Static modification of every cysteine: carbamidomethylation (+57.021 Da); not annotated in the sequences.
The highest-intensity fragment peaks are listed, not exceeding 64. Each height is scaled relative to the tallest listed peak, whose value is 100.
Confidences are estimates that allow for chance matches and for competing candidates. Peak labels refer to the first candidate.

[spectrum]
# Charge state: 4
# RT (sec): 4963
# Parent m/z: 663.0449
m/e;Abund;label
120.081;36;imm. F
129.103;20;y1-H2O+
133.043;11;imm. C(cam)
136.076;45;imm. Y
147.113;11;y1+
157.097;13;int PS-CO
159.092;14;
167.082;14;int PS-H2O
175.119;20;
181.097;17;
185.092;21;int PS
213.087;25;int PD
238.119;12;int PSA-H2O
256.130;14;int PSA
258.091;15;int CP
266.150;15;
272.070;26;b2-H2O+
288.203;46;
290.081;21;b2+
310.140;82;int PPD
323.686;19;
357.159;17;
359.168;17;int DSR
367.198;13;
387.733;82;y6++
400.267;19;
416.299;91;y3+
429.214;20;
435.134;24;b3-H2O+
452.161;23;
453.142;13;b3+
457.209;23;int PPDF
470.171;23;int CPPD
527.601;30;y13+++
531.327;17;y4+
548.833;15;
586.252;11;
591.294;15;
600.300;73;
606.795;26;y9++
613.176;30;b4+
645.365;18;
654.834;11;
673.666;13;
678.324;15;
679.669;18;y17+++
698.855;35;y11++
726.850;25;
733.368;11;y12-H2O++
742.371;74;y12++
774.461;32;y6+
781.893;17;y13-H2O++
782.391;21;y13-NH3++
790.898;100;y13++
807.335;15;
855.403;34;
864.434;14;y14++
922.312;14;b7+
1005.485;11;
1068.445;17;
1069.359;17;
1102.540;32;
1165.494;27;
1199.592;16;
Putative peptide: ECYCPPDFPSALYCDSRN[+0.9840]LRK
Match confidence: 99%
Calculated monoisotopic mass: 2648.1458 Da; Share of listed intensity explained: 65%; Cleavages seen: 12 of 20; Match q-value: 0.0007; Protein: Prolargin (PRELP, P51888); Location: 76-96; Organism: Homo sapiens; Precursor neutral mass: 2648.150 Da; Order taken from the database: E1-C2, P5-D7, A11-L12, Y13-D15, S16-R17, L19-R20

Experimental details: Material from Homo sapiens was analysed. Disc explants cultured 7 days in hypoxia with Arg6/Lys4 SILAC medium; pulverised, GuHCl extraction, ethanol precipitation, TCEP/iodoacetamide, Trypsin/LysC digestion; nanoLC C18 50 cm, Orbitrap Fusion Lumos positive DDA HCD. Conditions of this sample: material: nucleus pulposus; treatment: ex vivo explant culture with heavy arginine and lysine in hypoxia (1% oxygen); time: 7 days; medium: arginine- and lysine-free alpha-MEM with 10% dialysed FBS, Arg6 and Lys4. The protein sample was treated with trypsin for digestion. Instrument = Orbitrap Fusion Lumos; fragmentation = HCD.